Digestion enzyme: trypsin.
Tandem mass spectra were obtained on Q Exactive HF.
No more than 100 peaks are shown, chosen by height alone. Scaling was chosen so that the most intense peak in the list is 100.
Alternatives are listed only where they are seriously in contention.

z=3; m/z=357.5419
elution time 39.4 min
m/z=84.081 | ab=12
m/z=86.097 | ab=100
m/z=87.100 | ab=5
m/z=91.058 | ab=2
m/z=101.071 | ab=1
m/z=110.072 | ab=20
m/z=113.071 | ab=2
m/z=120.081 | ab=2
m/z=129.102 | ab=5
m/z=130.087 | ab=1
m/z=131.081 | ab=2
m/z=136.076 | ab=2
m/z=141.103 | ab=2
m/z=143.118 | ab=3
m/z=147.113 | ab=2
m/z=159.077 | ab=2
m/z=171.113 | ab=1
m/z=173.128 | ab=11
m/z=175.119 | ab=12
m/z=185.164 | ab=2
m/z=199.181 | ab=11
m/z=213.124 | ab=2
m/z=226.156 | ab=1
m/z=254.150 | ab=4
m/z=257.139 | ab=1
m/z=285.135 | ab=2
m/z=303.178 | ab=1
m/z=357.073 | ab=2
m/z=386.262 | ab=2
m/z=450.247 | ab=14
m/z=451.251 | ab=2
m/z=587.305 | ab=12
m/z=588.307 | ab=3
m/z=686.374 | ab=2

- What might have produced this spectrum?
  1. LLGTVHFQR, high, 98%

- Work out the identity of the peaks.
  86.10 immonium L/I
87.10 immonium L/I 13C
101.07 immonium Q
110.07 immonium H
120.08 immonium F
131.08 int. GT-CO
143.12 int. LG-CO
159.08 int. GT
171.11 int. LG
175.12 y(1)
199.18 a(2)
257.14 int. HF-CO
285.14 int. HF
303.18 y(2)
450.25 y(3)
451.25 y(3) 13C
587.31 y(4)
588.31 y(4) 13C
686.37 y(5)

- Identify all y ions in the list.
  y1, y2, y3, y4 and y5.

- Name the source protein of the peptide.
  Magnesium transporter (MTE01_20810, A0A4Y3QL46, Microbacterium testaceum), residues 329 to 337; the same sequence is also encoded elsewhere (other genes: 3).

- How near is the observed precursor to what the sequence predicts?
  Theory gives m/z 357.5417; the error is then +0.6 ppm.